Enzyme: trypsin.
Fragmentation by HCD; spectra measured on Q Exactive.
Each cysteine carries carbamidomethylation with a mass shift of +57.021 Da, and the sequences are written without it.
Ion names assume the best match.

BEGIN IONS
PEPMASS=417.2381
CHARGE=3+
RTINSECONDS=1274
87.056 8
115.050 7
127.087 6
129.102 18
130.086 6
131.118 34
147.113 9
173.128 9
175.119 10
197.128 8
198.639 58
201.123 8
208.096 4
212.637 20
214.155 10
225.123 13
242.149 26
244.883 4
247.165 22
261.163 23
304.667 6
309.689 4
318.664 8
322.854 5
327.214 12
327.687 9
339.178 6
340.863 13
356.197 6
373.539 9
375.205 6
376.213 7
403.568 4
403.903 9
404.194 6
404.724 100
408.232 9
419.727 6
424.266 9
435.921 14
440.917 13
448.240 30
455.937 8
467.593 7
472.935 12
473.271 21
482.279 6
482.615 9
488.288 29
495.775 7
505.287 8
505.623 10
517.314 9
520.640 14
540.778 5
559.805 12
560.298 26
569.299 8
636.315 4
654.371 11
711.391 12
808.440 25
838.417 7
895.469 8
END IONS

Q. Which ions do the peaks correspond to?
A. 147.113 y1 +K | 517.314 y3 +K[GG]Q | 654.371 y4 +H | 327.687 y4++ | 711.391 y5 +G | 356.197 y5++ | 808.440 y6 +P | 404.724 y6++ | 895.469 y7 +S | 448.240 y7++ | 242.149 b2 +LQ | 129.102 y1-H2O | 130.086 y1-NH3 | 495.775 y8-H2O++ | 559.805 y9-H2O++ | 560.298 y9-NH3++ | 225.123 b2-NH3 | 214.155 a2

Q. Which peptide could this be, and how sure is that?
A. LQLSPGHK[GG]QK - 99%

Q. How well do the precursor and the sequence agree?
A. The theoretical m/z is 417.2386, which gives an error of -1.1 ppm.

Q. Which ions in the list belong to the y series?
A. y1, y3, y4, y5, y6 and y7.